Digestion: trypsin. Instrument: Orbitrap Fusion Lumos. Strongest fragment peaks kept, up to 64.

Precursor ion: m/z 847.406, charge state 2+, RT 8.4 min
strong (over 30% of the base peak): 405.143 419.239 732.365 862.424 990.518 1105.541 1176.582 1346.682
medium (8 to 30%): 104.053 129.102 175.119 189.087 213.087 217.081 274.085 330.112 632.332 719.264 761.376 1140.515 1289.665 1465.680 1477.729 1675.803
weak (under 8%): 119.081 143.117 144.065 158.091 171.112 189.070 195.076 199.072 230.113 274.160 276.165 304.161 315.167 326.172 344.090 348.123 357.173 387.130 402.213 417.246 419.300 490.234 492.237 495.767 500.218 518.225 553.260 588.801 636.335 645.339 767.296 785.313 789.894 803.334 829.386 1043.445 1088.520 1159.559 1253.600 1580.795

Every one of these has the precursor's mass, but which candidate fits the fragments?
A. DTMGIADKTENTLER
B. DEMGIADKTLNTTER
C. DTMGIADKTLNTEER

Answer: A

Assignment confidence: 99%
Peak labels:
175.119 y1
304.161 y2
417.246 y3
632.332 y5
761.376 y6
862.424 y7
990.518 y8
495.767 y8^2
1105.541 y9
1176.582 y10
588.801 y10^2
1289.665 y11
645.339 y11^2
1346.682 y12
1477.729 y13
789.894 y14^2
217.081 b2
348.123 b3
405.143 b4
518.225 b5
158.091 y1-NH3
1088.520 y9-NH3
1159.559 y10-NH3
636.335 y11-H2O^2
199.072 b2-H2O
330.112 b3-H2O
387.130 b4-H2O
500.218 b5-H2O
189.087 a2
490.234 a5
143.117 GI-CO internal
171.112 GI internal
189.070 MG internal
315.167 ADK internal
104.053 imm(M)